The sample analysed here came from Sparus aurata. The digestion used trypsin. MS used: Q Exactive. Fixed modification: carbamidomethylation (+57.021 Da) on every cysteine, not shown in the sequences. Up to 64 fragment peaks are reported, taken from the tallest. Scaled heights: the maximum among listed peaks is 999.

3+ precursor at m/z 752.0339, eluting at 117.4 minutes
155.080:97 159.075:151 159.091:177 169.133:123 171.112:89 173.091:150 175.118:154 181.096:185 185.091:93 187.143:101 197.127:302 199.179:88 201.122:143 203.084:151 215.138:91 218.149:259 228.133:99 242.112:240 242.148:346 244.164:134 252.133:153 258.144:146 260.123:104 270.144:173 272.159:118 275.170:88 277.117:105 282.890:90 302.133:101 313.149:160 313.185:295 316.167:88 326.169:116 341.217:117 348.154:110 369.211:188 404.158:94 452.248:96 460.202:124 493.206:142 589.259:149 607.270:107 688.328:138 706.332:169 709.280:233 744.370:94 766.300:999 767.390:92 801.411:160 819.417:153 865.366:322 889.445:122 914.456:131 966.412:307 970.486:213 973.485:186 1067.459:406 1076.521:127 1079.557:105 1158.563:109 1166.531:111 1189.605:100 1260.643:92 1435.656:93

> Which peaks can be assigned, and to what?
y2 218.149, y4 493.206, y6 709.280, y7 766.300, y8 865.366, y9 966.412, y10 1067.459, y11 1166.531, y14 1435.656, b2 159.075, b3 260.123, b5 460.202, b6 607.270, b7 706.332, b8 819.417, y2-NH3 201.122, b3-H2O 242.112, b4-H2O 313.149, b6-H2O 589.259, b7-H2O 688.328, b8-H2O 801.411, internal AT-H2O 155.080, internal AV 171.112, internal AT 173.091, internal PTA-H2O 252.133, internal TVG 258.144, internal PTA 270.144, internal TAV 272.159, internal EF 277.117, internal TAE 302.133, internal AEF 348.154, internal PTAV 369.211

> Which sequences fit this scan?
#1 SATAEFVLPTAVTTVGSECDAK (prob. 99%)

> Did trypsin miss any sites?
Missed cleavages: none.